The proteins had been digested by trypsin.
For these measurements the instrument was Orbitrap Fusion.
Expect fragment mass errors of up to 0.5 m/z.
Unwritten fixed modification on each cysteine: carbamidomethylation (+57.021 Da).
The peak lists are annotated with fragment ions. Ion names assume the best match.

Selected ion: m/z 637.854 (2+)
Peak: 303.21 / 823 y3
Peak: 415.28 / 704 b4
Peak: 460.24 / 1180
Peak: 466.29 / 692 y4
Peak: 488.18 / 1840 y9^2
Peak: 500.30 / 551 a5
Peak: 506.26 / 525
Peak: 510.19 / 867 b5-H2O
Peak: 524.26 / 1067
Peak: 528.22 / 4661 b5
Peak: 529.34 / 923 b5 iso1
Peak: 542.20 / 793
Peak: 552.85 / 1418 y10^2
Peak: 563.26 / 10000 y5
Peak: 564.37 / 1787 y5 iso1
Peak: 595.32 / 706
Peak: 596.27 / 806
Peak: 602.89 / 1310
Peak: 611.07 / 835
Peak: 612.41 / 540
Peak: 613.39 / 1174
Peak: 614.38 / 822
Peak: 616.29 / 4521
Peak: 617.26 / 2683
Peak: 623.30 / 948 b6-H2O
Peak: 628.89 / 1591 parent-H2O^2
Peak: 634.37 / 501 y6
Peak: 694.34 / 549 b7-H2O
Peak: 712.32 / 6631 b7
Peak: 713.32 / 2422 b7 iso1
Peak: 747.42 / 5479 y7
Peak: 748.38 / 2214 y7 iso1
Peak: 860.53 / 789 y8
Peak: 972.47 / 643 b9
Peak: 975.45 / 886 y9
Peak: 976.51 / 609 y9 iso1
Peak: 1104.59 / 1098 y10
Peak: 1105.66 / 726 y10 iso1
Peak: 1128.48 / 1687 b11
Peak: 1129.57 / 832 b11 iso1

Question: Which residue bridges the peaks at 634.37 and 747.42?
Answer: The residue matching the gap of 113.05 is leucine or isoleucine (L/I), residue mass 113.08.

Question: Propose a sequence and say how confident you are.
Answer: AVEDLLAPYGVK [99%]

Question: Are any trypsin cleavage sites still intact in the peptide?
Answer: No missed sites.

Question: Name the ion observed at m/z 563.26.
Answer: Identity of m/z 563.26: y5 - the last 5 residues (PYGVK), charge 1+.